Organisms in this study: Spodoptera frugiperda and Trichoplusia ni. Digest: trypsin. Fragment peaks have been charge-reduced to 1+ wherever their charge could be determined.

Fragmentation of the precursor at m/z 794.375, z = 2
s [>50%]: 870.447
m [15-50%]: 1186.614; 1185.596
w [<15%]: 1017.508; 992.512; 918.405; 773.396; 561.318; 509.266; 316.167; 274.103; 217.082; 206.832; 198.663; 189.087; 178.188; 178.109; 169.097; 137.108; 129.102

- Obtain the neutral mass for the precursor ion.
  1586.735 Da [(m/z − 1.00728) × 2].

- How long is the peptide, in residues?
  The peptide is 15 residues long.

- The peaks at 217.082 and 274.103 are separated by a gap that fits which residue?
  That is a gap of 57.021, so it matches glycine (G) (residue mass 57.021).

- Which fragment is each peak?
  y5 = 561.318, y7 +PD = 773.396, y8 +P = 870.447, y9 +F = 1017.508, y9 2+ = 509.266, y11 +PA = 1185.596, b2 +SE = 217.082, b3 +G = 274.103, a2 = 189.087, PA internal = 169.097, PAF internal = 316.167

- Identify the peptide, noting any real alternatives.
    SEGEPAFPPDAFAPR (99%)

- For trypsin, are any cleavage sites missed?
  No missed cleavages.

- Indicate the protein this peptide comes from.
  RalBP1-associated Eps domain-containing protein 1 (LOC113508968, A0A7E5X5G3, Trichoplusia ni), residues 621 to 635.